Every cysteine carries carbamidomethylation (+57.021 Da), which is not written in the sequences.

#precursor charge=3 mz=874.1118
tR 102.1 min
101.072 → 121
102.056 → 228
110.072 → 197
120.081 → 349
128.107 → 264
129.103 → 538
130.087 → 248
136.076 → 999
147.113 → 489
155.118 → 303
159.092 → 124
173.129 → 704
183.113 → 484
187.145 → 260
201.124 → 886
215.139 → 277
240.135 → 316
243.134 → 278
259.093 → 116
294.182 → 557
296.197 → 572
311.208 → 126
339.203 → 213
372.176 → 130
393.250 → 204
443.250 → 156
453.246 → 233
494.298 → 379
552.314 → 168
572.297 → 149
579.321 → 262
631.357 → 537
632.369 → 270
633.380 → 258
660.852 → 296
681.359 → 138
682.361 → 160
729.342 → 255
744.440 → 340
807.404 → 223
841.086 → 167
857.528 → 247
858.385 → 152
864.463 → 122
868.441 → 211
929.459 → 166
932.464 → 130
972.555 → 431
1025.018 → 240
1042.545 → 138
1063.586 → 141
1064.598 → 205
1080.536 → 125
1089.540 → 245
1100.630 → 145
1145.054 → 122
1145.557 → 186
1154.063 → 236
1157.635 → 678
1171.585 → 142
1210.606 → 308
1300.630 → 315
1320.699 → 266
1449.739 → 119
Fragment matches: 101.072 -> immonium Q, 102.056 -> immonium E, 110.072 -> immonium H, 120.081 -> immonium F, 129.103 -> y1-H2O, 130.087 -> y1-NH3, 136.076 -> immonium Y, 147.113 -> y1, 173.129 -> a2, 183.113 -> b2-H2O, 187.145 -> internal-TL-CO, 201.124 -> b2, 215.139 -> internal-TL, 243.134 -> internal-LE, 259.093 -> internal-EE, 294.182 -> y2, 296.197 -> b3-H2O, 372.176 -> internal-LEE, 393.250 -> y3, 443.250 -> b4, 494.298 -> y4, 572.297 -> b5, 579.321 -> y10^2, 631.357 -> y5, 660.852 -> y11^2, 744.440 -> y6, 807.404 -> y21^3, 841.086 -> y22^3, 857.528 -> y7, 868.441 -> precursor-NH3^3, 929.459 -> b9, 932.464 -> y16^2, 972.555 -> y8, 1025.018 -> y18^2, 1042.545 -> b10, 1080.536 -> y19-H2O^2, 1089.540 -> y19^2, 1145.054 -> y20-H2O^2, 1145.557 -> y20-NH3^2, 1154.063 -> y20^2, 1157.635 -> y10, 1171.585 -> b11, 1210.606 -> y21^2, 1300.630 -> b12, 1320.699 -> y11, 1449.739 -> y12
Ranking:
1) VTLEEGKGDLEEYGQDLLHTVFK, 0.99
Formula: C117H182N28O40
Precursor mass error: +2.6 ppm
Protein match: Nicotinamide phosphoribosyltransferase (NAMPT, P43490)
Position in protein: 441-463
Organism: Homo sapiens
Observed mass: 2619.314 Da

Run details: The sample was obtained from Homo sapiens. Conditions of this sample: material: bladder tissue; method: LC-MS/MS, Q Exactive HF. Acquired with HCD fragmentation.